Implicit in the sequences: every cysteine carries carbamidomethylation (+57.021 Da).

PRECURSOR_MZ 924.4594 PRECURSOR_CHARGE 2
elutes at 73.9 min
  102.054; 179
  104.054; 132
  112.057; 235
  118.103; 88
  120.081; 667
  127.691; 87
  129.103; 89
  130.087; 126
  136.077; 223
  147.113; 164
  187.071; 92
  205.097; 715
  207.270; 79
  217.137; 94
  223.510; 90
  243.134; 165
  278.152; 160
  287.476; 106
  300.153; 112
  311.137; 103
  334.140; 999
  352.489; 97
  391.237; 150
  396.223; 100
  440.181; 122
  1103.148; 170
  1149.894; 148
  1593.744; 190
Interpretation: FGEIMQQAEFYILMK (confidence 0.90)
PTMs: none | Chemical formula: C86H130N18O23S2 | Calculated mass: 1846.8998 Da | Error: +2.4 ppm | Bond coverage: 5 of 14 | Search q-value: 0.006 | Neutral mass: 1846.904 Da | Order taken from the database: F1-G2, I4-I12
Labelled peaks: 147.113 [y1], 278.152 [y2], 391.237 [y3], 205.097 [b2], 334.140 [b3], 129.103 [y1-H2O], 130.087 [y1-NH3], 187.071 [GE internal], 243.134 [EI internal], 300.153 [GEI internal], 311.137 [FY internal], 440.181 [EFY internal], 102.054 [immonium E], 104.054 [immonium M], 120.081 [immonium F], 136.077 [immonium Y]

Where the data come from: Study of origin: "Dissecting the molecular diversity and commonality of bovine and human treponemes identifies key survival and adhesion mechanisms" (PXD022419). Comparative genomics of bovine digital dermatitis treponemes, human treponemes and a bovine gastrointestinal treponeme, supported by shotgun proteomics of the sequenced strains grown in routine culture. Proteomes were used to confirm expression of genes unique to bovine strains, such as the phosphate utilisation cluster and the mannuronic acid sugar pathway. Sample conditions: organism: Treponema pedis; material: cell pellet. Digested with trypsin. Acquisition instrument: Q Exactive.